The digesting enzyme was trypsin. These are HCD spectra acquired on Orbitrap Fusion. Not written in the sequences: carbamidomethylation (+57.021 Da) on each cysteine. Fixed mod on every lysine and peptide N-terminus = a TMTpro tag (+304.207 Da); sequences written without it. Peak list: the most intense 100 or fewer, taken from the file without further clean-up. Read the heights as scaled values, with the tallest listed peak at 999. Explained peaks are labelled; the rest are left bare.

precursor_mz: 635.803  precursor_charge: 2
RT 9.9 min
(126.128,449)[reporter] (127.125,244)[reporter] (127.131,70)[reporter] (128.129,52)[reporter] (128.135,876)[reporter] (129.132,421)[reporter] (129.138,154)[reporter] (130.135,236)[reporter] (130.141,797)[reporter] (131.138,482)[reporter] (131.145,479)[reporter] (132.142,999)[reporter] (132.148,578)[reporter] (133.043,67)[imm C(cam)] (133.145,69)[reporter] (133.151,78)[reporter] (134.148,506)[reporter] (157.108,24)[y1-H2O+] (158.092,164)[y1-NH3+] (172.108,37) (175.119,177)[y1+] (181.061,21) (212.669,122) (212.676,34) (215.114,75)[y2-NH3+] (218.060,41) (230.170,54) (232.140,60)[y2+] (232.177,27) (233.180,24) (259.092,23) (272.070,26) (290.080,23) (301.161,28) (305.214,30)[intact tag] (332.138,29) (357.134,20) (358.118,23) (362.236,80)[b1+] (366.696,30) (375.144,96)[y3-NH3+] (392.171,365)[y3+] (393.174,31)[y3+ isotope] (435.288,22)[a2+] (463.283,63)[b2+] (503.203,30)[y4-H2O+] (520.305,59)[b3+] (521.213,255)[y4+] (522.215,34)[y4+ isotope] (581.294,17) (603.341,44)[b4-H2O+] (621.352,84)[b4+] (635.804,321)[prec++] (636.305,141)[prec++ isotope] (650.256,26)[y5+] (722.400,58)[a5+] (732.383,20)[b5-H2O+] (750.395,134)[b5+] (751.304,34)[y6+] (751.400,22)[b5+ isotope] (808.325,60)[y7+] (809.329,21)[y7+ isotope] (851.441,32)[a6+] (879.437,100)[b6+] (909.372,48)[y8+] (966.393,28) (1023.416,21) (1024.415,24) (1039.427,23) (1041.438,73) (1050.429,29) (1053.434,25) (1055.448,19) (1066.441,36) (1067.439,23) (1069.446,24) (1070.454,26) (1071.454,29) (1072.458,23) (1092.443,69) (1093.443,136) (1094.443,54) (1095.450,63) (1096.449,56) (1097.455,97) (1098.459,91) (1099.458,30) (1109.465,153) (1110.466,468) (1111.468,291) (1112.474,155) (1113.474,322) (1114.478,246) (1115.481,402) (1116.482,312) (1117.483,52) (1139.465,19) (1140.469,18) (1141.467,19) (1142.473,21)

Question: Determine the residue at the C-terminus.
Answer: Arginine, symbol R.

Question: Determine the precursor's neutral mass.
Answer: With 1.00728 as the proton mass, (m/z − 1.00728) × 2 = 1269.591 Da.

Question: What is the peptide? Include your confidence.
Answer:
#1 GTGTEECGR - very strong, 99%

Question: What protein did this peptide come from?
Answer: Metabotropic glutamate receptor 3 (Grm3, P31422), residues 51 to 59.

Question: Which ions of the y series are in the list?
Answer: y1, y2, y3, y4, y5, y6, y7 and y8.